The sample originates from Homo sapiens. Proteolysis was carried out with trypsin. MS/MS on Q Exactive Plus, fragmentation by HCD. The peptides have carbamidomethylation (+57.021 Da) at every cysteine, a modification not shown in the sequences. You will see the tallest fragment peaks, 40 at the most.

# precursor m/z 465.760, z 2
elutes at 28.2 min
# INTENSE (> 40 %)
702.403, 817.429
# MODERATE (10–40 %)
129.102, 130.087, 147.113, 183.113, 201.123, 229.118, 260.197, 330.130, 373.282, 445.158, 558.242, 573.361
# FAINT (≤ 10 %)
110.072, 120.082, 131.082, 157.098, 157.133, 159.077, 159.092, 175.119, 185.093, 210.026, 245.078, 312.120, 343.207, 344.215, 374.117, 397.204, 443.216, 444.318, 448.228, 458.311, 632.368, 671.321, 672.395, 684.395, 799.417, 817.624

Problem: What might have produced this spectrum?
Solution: {"LDEEALLK": 0.99}

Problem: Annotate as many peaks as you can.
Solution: y1-H2O at 129.102; y1-NH3 at 130.087; y1 at 147.113; a2 at 201.123; b2 at 229.118; internal DE at 245.078; y2 at 260.197; internal EEA-H2O at 312.120; internal EEA at 330.130; y3 at 373.282; internal DEE at 374.117; internal EEAL at 443.216; y4 at 444.318; internal DEEA at 445.158; b5 at 558.242; y5 at 573.361; b6 at 671.321; y6-H2O at 684.395; y6 at 702.403; y7-H2O at 799.417; y7 at 817.429

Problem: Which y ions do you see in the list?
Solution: y1, y2, y3, y4, y5, y6 and y7.